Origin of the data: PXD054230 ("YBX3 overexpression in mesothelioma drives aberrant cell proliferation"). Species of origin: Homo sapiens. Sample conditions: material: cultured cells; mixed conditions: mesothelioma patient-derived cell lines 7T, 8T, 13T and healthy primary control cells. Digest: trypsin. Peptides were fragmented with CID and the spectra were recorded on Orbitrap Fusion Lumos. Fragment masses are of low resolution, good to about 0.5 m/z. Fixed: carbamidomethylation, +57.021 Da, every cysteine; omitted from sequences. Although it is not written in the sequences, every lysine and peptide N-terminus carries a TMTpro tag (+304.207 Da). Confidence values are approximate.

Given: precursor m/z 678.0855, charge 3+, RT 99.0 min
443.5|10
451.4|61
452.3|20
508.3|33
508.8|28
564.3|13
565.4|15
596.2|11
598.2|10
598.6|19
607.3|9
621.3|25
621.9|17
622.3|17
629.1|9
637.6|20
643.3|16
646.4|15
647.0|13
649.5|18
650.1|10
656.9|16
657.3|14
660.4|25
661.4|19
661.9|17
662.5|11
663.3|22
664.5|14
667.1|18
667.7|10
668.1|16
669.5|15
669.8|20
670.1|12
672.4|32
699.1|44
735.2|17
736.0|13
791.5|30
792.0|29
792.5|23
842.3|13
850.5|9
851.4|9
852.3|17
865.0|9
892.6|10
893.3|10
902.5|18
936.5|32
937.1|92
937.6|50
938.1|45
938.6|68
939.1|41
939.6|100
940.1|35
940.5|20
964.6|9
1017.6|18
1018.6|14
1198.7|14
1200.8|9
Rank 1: FKMPEINIK
P(correct): 95%
Formula: C76[13C]21H161N15[15N]6O22S; Monoisotopic mass: 2031.2372 Da; Precursor mass error: -1.3 ppm; Share of listed intensity explained: 17%; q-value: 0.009; Source protein: Neuroblast differentiation-associated protein AHNAK (AHNAK, Q09666); Position in protein: 4837-4845; Order taken from the database: F1-M3, P4-N7
Identified fragments: [(451.4, "y1 +K"), (564.3, "y2 +I"), (1017.6, "y6"), (508.3, "b3(2+) +FKM"), (735.2, "b7(2+)"), (660.4, "y3-H2O"), (791.5, "y4 or b8(2+)"), (672.4, "parent-H2O(3+)"), (1018.6, "y6+i")]